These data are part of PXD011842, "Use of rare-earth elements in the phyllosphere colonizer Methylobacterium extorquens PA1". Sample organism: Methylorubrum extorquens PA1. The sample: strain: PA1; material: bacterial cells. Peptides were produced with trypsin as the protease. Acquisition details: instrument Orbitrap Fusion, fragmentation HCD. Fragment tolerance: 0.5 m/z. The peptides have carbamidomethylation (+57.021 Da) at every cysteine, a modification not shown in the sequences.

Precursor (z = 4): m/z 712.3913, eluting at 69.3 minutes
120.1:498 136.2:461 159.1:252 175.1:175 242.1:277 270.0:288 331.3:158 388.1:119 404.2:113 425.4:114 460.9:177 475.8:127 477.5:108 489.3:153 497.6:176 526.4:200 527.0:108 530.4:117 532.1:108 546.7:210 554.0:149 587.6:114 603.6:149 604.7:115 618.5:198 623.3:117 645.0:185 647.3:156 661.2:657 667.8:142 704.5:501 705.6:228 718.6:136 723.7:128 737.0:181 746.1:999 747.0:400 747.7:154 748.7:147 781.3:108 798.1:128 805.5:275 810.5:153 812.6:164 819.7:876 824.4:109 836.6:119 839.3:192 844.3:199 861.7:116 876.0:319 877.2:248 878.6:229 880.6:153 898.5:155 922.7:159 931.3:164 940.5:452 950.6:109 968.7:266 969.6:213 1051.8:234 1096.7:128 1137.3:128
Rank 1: GLKRPSVAIEPGDVAFLQYTGGTTGIAK (firm)
PTMs: none | Molecular formula: C128H208N34O39 | Monoisotopic mass: 2845.5338 Da | Mass error: +0.8 ppm | Matched intensity: 50% | Bond coverage: 13 of 27 | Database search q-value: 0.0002 | Measured neutral mass: 2845.536 Da
Fragment ions: {"b15^2": 746.1, "b16^2": 819.7, "b13^2": 661.2, "y8": 704.5, "immonium F": 120.1, "immonium Y": 136.2, "b18^2": 940.5, "b17^2": 876.0, "y9": 805.5, "y10": 968.7, "b10": 1051.8, "y8+i": 705.6, "b10^2": 526.4, "b9": 922.7, "y3": 331.3, "y7": 647.3, "y18^2": 898.5, "y5": 489.3, "b12^2": 603.6, "y11": 1096.7, "y10-H2O": 950.6}